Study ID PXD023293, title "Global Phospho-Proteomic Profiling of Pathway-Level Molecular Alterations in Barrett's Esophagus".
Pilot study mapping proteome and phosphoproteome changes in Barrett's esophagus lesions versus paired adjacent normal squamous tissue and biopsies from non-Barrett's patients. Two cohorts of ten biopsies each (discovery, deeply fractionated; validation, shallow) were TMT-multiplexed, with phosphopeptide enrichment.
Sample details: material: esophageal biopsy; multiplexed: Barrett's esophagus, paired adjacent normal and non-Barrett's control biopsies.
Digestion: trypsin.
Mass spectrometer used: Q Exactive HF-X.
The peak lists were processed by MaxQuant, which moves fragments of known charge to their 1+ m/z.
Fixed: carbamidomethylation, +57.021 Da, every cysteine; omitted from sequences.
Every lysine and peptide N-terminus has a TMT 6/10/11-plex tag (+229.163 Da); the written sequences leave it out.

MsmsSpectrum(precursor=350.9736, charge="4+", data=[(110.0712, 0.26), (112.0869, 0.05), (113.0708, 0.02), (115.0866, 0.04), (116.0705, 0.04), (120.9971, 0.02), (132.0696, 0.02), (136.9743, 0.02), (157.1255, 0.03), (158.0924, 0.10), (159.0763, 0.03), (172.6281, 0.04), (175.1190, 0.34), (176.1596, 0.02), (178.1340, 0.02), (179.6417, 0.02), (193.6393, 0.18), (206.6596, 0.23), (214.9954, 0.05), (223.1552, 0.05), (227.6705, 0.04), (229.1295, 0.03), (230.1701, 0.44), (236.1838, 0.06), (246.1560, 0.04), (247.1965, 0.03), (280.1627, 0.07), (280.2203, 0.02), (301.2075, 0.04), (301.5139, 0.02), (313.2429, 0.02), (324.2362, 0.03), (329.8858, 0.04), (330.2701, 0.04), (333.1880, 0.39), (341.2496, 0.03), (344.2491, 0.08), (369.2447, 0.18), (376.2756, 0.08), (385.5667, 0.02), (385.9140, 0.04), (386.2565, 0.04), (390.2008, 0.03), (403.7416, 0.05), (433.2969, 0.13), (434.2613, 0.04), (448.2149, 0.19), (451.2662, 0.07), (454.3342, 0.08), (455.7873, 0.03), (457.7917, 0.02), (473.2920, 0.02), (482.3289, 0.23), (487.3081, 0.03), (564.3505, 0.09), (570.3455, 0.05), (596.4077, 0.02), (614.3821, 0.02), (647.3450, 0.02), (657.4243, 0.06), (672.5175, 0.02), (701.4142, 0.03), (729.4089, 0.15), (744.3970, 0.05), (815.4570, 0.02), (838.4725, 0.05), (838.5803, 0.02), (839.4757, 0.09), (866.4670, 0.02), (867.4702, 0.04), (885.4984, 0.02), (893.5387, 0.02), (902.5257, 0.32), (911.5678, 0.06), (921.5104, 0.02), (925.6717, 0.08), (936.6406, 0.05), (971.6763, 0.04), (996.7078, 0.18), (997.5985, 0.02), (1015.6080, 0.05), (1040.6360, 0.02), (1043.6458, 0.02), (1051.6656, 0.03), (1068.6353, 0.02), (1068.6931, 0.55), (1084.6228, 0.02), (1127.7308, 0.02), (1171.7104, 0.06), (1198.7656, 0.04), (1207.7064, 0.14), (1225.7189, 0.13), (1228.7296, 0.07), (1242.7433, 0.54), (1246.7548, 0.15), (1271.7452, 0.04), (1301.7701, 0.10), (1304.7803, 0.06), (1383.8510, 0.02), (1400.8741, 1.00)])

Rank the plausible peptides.
RIPKDSAR
Confidence in the match: 0.99

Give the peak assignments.
* 112.0869 = R-NH3 immonium
* 158.0924 = y1-NH3
* 175.1190 = y1
* 193.6393 = b1++
* 229.1295 = y2-NH3
* 230.1701 = whole tag
* 246.1560 = y2
* 301.5139 = y6+++
* 333.1880 = y3
* 385.9140 = b6+++
* 448.2149 = y4
* 482.3289 = b2-NH3
* 570.3455 = internal-PKD
* 596.4077 = b3
* 885.4984 = y6-NH3
* 902.5257 = y6
* 936.6406 = b4-NH3
* 997.5985 = y7-H2O
* 1015.6080 = y7
* 1051.6656 = b5-NH3
* 1068.6931 = b5
* 1400.8741 = parent

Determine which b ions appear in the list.
b1, b3, b5 and b6.

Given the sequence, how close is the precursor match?
The m/z should be 350.9739 in theory, so the error is -0.9 ppm.